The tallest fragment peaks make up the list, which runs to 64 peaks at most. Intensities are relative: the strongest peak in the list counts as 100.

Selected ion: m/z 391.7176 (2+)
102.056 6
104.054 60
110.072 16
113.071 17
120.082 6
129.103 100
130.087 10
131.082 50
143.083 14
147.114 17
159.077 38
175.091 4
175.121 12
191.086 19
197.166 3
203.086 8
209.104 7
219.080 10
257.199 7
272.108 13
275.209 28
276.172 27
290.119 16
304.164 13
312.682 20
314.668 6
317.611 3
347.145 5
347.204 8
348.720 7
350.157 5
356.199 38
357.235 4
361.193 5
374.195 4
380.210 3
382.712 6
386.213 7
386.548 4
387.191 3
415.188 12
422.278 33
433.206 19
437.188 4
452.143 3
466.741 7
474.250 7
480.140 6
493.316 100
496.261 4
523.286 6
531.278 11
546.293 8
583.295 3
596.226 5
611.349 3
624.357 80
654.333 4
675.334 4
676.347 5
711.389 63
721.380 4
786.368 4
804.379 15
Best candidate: ASMAFKK (firm)
Calculated monoisotopic mass: 781.4156 Da; Matched intensity: 73%; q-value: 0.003; Neutral mass: 781.421 Da
Peak labels: immonium M 104.054, immonium F 120.082, y1-H2O 129.103, y1-NH3 130.087, a2 131.082, y1 147.114, b2 159.077, MA-CO internal 175.091, SM-CO internal 191.086, MA internal 203.086, SM internal 219.080, y2-H2O 257.199, b3-H2O 272.108, y2 275.209, FK internal 276.172, b3 290.119, y5²⁺ 312.682, MAF internal 350.157, y6²⁺ 356.199, parent-H2O²⁺ 382.712, y3 422.278, SMAF internal 437.188, y4 493.316, y5 624.357, y6 711.389

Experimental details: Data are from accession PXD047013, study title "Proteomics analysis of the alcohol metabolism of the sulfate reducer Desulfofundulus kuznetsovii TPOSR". The sample was sourced from Desulfofundulus sp. TPOSR. Experimental condition: strain: TPOSR (DSM 110707); genome: GCF_011393055.1; material: cells; treatment: methanol (20 mM) as electron donor; time: mid-exponential phase. Cleavage enzyme: trypsin. Data were collected with HCD fragmentation on Orbitrap Exploris 480.